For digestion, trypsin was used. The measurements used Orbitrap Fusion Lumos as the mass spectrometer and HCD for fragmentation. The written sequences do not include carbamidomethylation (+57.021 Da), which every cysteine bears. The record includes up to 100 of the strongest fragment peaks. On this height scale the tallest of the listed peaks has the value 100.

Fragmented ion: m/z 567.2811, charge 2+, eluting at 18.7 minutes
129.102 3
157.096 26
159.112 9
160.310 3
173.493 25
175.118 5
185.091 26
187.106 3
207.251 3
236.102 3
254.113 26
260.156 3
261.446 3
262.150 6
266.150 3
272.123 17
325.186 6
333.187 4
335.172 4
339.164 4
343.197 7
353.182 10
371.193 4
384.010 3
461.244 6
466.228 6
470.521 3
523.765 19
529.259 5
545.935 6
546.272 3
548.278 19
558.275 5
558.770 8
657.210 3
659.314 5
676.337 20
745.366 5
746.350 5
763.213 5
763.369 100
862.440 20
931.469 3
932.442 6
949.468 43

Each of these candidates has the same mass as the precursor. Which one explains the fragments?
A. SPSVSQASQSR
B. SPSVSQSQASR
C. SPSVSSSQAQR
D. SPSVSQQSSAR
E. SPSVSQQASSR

B - SPSVSQSQASR. Matched b and y ions: 11 for A, 13 for B, 9 for C, 11 for D and 11 for E.

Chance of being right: 99%
Ions assigned: 157.096 a2, 159.112 internal SV-CO, 175.118 y1, 185.091 b2, 187.106 internal SV, 254.113 b3-H2O, 262.150 y2, 272.123 b3, 333.187 y3, 343.197 a4, 353.182 b4-H2O, 371.193 b4, 461.244 y4, 466.228 y9-H2O²⁺, 523.765 y10²⁺, 548.278 y5, 558.275 prec-H2O²⁺, 558.770 prec-NH3²⁺, 659.314 y6-NH3, 676.337 y6, 745.366 y7-H2O, 746.350 y7-NH3, 763.369 y7, 862.440 y8, 931.469 y9-H2O, 932.442 y9-NH3, 949.468 y9